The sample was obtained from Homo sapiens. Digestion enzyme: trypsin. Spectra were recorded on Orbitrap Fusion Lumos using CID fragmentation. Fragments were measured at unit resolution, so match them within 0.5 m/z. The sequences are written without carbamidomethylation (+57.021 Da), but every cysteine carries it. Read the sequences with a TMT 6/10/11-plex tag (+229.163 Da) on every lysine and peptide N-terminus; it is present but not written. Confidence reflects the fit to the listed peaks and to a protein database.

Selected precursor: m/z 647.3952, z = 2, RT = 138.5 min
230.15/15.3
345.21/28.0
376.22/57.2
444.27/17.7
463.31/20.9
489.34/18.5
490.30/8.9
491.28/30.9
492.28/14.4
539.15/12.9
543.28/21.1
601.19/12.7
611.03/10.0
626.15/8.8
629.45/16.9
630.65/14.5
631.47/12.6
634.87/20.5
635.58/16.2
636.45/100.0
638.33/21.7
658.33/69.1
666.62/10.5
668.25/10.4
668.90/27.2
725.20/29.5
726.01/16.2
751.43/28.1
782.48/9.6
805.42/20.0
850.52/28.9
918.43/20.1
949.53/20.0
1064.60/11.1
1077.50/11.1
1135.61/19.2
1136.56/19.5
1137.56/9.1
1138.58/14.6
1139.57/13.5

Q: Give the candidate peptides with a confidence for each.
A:
1) DVVDFLK (confidence 99%)

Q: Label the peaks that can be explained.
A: {"y1": 376.22, "y2": 489.34, "y3": 636.45, "y4": 751.43, "y5": 850.52, "y6": 949.53, "b1": 345.21, "b2": 444.27, "b3": 543.28, "b4": 658.33, "b5": 805.42, "b6": 918.43, "precursor-H2O²⁺": 638.33}

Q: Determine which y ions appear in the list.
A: y1, y2, y3, y4, y5 and y6.

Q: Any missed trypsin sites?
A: None present.

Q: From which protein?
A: UL16-binding protein 1 (ULBP1, Q9BZM6), residues 96 to 102.